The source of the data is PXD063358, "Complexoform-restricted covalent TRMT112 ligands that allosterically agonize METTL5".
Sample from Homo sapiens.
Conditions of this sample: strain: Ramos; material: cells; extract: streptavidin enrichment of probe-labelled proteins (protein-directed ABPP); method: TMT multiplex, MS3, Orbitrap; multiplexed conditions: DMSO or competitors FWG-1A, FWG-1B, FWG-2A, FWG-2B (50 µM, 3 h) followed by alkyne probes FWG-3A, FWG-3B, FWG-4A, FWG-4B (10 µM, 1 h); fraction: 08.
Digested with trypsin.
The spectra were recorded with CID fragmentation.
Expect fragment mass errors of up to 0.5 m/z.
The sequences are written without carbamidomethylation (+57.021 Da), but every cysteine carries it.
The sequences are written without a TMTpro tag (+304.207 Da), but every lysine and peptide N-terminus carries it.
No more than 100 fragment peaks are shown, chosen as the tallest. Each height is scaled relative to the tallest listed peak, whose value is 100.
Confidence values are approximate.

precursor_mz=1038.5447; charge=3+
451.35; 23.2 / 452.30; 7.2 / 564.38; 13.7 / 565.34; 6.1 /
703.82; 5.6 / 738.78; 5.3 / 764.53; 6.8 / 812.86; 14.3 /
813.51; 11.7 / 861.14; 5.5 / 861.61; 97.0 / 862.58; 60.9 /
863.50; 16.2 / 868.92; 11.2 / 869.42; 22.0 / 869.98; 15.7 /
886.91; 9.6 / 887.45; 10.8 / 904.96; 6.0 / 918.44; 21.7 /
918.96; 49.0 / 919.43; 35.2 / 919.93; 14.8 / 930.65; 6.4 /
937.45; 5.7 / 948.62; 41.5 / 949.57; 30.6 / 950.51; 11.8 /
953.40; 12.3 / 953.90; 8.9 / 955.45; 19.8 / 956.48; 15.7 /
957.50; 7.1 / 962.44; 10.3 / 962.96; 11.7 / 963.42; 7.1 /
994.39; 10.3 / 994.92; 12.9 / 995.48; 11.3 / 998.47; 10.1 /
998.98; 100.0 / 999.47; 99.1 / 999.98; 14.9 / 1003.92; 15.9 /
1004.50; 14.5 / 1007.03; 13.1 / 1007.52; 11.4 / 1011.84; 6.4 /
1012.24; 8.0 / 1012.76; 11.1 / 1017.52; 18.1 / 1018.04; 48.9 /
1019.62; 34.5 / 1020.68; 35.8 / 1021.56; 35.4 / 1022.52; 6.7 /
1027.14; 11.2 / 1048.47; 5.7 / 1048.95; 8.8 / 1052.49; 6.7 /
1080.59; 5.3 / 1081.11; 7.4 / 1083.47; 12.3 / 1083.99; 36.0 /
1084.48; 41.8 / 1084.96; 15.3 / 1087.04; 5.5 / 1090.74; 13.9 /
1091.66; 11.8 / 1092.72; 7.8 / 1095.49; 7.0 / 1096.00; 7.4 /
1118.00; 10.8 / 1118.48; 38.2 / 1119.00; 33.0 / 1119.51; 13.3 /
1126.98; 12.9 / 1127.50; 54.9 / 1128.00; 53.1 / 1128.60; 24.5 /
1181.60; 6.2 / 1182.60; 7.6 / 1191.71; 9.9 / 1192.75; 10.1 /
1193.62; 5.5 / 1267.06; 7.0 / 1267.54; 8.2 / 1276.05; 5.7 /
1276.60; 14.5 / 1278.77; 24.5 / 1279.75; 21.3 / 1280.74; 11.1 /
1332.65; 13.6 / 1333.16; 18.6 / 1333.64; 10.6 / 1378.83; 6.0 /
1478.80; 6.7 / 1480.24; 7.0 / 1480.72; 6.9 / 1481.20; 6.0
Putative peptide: SSSSSSQPEHSAM[Oxidation]LVSTAASPSLIK [99%]
Mass error: -2.7 ppm
Explained intensity: 35%
Bond coverage: 15 of 24
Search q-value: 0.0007
Protein: Lamina-associated polypeptide 2, isoform alpha (TMPO, P42166)
Location: 291-315
Taxon: Homo sapiens
Observed mass: 3112.612 Da
Marked peaks: 451.35 y1 | 564.38 y2 | 764.53 y4 | 861.61 y5 | 948.62 y6 | 1019.62 y7 | 1090.74 y8 | 1191.71 y9 | 1278.77 y10 | 955.45 b7 | 1052.49 b8 | 1181.60 b9 | 738.78 b12^2 | 812.86 b13^2 | 868.92 b14^2 | 918.44 b15^2 | 962.44 b16^2 | 1012.76 b17^2 | 1083.99 b19^2 | 1127.50 b20^2 | 1332.65 b24^2 | 930.65 y6-H2O | 937.45 b7-H2O | 1118.00 b20-H2O^2 | 452.30 y1 iso1 | 565.34 y2 iso1 | 862.58 y5 iso1 | 949.57 y6 iso1 | 1091.66 y8 iso1 | 1279.75 y10 iso1